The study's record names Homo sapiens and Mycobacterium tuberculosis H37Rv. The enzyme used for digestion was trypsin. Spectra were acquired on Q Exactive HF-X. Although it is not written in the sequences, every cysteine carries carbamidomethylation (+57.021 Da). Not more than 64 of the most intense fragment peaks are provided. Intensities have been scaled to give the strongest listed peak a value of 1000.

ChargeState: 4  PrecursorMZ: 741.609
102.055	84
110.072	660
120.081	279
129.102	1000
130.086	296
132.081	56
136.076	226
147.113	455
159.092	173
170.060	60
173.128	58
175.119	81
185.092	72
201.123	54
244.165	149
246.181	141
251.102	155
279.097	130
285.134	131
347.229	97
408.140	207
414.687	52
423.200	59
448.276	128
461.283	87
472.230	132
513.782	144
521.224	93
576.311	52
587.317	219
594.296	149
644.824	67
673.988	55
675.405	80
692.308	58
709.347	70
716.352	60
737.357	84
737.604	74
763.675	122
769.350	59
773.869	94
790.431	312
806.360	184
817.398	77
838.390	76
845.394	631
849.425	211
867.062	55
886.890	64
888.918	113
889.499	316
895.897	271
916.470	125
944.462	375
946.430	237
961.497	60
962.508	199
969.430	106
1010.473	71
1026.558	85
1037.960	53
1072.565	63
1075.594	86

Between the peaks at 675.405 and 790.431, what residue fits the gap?
The observed gap, 115.026, agrees with the residue mass of aspartate (D), 115.027.

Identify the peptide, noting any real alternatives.
  WERPFEVKDTEEEDFHVDQVTTVK	confident, 99%

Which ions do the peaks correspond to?
- 129.10: y1-H2O
- 110.07: imm H
- 845.39: b6
- 147.11: y1
- 944.46: b7
- 889.50: y8
- 790.43: y7
- 130.09: y1-NH3
- 120.08: imm F
- 895.90: b14++
- 946.43: y16++
- 587.32: y10++
- 806.36: b19+++
- 159.09: imm W
- 594.30: b9++
- 513.78: y9++
- 246.18: y2
- 472.23: b3
- 285.13: internal-FH
- 448.28: y4
- 916.47: a7
- 763.68: b18+++
- 888.92: y15++
- 969.43: b15++
- 347.23: y3
- 773.87: b12++
- 1026.56: y9
- 102.06: imm E
- 737.36: p-NH3++++
- 675.41: y6
- 817.40: a6
- 838.39: b13++
- 737.60: p-NH3++++ iso1
- 1010.47: y17++
- 709.35: b11++
- 644.82: b10++
- 886.89: b14-H2O++
- 1072.57: b8
- 716.35: b5
- 423.20: b6++
- 173.13: internal-VT-CO
- 692.31: b16+++
- 673.99: y17+++
- 201.12: internal-VT
- 1037.96: b16++
- 414.69: b6-NH3++

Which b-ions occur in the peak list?
b3, b5, b6, b7, b8, b9, b10, b11, b12, b13, b14, b15, b16, b18 and b19.

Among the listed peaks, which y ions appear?
y1, y2, y3, y4, y6, y7, y8, y9, y10, y15, y16 and y17.

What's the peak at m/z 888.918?
m/z 888.918: y15++, the last 15 residues (TEEEDFHVDQVTTVK), charge 2+.